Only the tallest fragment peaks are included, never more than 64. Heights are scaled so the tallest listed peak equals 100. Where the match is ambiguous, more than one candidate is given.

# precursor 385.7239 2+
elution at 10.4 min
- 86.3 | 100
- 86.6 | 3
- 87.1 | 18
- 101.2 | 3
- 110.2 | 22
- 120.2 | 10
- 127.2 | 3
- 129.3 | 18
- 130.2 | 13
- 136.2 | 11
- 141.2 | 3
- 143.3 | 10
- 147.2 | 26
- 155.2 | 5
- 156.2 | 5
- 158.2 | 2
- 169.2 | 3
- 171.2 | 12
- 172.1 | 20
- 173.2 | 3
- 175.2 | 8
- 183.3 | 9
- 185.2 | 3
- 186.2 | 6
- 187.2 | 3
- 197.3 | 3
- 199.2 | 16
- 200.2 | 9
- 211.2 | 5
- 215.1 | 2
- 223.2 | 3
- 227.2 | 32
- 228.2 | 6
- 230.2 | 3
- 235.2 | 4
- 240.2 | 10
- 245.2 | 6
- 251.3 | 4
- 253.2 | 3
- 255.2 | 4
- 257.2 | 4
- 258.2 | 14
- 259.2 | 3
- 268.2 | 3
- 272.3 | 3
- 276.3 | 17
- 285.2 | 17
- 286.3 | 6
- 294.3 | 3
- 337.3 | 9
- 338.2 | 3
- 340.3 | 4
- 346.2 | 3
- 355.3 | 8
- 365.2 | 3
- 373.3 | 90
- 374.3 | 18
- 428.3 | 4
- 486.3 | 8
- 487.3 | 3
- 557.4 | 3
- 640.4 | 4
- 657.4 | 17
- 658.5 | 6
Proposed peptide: LGNLPEK
Assignment confidence: 99%
Elemental formula: C34H59N9O11
Theoretical neutral mass: 769.4334 Da
Cleavages seen: 6 of 6
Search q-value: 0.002
Annotated peaks: y1-18 (129.3), a2 (143.3), y1 (147.2), b2 (171.2), a3 (257.2), y2-18 (258.2), b3-17 (268.2), y2 (276.3), b3 (285.2), y3-18 (355.3), y3 (373.3), y3 iso1 (374.3), y4 (486.3), y4 iso1 (487.3), y6-17 (640.4), y6 (657.4), y6 iso1 (658.5)

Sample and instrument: Sample organism: Apis mellifera. Sample details: material: hemocytes; extract: cell-surface tryptic shaving peptides. The sample was digested using trypsin. Run on Orbitrap Exploris 240, fragmented with HCD. Fragment masses are of low resolution, good to about 0.5 m/z.